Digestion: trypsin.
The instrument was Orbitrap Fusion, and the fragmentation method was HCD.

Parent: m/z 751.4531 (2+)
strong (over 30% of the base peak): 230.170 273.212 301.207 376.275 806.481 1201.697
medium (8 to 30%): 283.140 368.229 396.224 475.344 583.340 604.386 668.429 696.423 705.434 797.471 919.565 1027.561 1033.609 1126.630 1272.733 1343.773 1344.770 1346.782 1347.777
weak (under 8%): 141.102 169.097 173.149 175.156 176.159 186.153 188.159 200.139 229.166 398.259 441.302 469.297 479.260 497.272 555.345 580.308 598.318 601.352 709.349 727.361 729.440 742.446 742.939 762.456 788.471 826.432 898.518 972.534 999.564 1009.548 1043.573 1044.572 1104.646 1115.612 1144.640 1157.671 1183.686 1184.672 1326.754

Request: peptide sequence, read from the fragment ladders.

Precursor m/z 751.4531, charge 2+, neutral mass 1500.892 Da.

y-ion series, C-terminus onward, starting at 19.018 (water plus a proton):
y1 376.275: +357.257 = K(+229.16)
y2 475.344: +99.069 = V
y3 604.386: +129.042 = E
y4 705.434: +101.048 = T
y5 806.481: +101.047 = T
y6 919.565: +113.084 = L/I
y7 1033.609: +114.044 = N
y8 1104.646: +71.037 = A
y9 1201.697: +97.051 = P
The last y ion falls 300.20 short of MH+, which corresponds to A with the terminal +229.16

b series, read from the N-terminus, beginning at a proton (1.007):
b1 301.207: +300.200 = A with the terminal +229.16
b2 398.259: +97.052 = P
b3 469.297: +71.038 = A
b4 583.340: +114.043 = N
b5 696.423: +113.083 = L/I
b6 797.471: +101.048 = T
b7 898.518: +101.047 = T
b8 1027.561: +129.043 = E
b9 1126.630: +99.069 = V
MH+ less water exceeds the last b ion by 357.26, corresponding to K(+229.16)

The matching sequence is [TMT6plex]-APANITTEVK[TMT6plex], which has a calculated mass of 1500.892 Da. The steps do not tell L from I, so the letters chosen there are not shown by the ladders.

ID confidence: 99%
Assigned peaks:
  141.102 int PA-CO
  169.097 int PA
  230.170 intact tag
  273.212 a1
  283.140 int PAN
  301.207 b1
  376.275 y1
  396.224 int PANI
  398.259 b2
  441.302 a3
  469.297 b3
  475.344 y2
  497.272 int PANIT
  555.345 a4
  583.340 b4
  598.318 int PANITT
  601.352 y9(2+)
  604.386 y3
  668.429 a5
  696.423 b5
  705.434 y4
  742.446 prec-H2O(2+)
  742.939 prec-NH3(2+)
  788.471 y5-H2O
  797.471 b6
  806.481 y5
  898.518 b7
  919.565 y6
  999.564 a8
  1009.548 b8-H2O
  1027.561 b8
  1033.609 y7
  1104.646 y8
  1126.630 b9
  1183.686 y9-H2O
  1184.672 y9-NH3
  1201.697 y9